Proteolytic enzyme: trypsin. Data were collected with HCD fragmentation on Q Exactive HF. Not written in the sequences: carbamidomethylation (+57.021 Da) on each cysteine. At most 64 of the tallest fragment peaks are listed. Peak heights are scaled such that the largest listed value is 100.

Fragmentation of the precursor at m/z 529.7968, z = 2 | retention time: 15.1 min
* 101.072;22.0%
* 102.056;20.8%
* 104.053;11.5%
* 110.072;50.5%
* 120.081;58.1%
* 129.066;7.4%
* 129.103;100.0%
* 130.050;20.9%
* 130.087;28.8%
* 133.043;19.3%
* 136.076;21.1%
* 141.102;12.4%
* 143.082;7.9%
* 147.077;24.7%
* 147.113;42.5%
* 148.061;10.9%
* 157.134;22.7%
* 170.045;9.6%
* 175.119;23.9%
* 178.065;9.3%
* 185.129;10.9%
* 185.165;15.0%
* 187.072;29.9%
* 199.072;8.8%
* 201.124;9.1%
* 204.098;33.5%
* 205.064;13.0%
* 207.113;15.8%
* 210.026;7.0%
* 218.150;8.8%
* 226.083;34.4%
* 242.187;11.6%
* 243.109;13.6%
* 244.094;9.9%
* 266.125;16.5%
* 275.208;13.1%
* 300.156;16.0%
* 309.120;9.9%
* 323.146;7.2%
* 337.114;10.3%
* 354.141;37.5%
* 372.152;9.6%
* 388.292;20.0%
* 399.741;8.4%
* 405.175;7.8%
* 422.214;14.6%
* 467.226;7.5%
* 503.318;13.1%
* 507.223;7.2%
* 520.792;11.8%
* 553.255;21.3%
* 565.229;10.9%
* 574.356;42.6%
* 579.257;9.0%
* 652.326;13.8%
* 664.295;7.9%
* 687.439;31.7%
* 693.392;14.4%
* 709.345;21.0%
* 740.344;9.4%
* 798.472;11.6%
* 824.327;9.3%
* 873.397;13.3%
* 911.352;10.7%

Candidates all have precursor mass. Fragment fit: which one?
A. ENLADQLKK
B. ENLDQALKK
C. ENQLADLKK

C fits best. Matched b and y ion counts: 4 for A, 4 for B and 8 for C.

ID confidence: high, 99%
Assignments:
- 101.072: imm. Q
- 102.056: a1
- 129.103: y1-18
- 130.087: y1-17
- 147.113: y1
- 226.083: b2-18
- 244.094: b2
- 275.208: y2
- 300.156: internal-LAD
- 354.141: b3-18
- 372.152: b3
- 388.292: y3
- 399.741: y7-17^2
- 467.226: b4-18
- 503.318: y4
- 520.792: p-18^2
- 574.356: y5
- 687.439: y6
- 798.472: y7-17